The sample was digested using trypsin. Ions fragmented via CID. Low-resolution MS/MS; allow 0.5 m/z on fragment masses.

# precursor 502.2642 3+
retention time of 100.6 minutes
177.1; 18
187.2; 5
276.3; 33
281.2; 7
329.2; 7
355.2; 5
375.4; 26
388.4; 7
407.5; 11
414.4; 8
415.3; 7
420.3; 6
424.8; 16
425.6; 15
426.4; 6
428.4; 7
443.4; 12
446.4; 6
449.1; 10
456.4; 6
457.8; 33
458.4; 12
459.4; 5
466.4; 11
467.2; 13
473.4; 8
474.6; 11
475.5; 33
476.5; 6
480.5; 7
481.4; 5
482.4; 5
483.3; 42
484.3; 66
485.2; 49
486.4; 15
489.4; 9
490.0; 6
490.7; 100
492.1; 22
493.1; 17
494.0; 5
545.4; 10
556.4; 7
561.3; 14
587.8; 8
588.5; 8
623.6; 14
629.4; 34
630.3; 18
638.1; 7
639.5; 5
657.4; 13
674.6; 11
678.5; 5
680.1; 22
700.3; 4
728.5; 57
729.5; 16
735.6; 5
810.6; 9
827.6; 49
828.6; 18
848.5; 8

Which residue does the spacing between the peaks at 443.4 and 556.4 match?
With a residue mass of 113.1, leucine or isoleucine (L/I) matches the gap of 113.0.

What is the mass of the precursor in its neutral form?
In daltons, 1503.771, from (m/z − 1.00728) × 3.

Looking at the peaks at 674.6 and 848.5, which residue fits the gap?
The peaks are 173.9 apart, matching cysteine (C) with propionamide with residue mass 174.0.

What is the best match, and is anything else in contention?
QVQSLTC(pam)EVDALK (very likely, 90%)

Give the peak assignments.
[(446.4, "y4"), (545.4, "y5"), (674.6, "y6"), (848.5, "y7"), (424.8, "y7++"), (475.5, "y8++"), (443.4, "b4"), (556.4, "b5"), (657.4, "b6"), (587.8, "b10++"), (623.6, "b11++"), (466.4, "y8-H2O++"), (680.1, "b12++ or y12-H2O++")]

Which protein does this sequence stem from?
Vimentin (VIM, P08670), residues 322 to 334.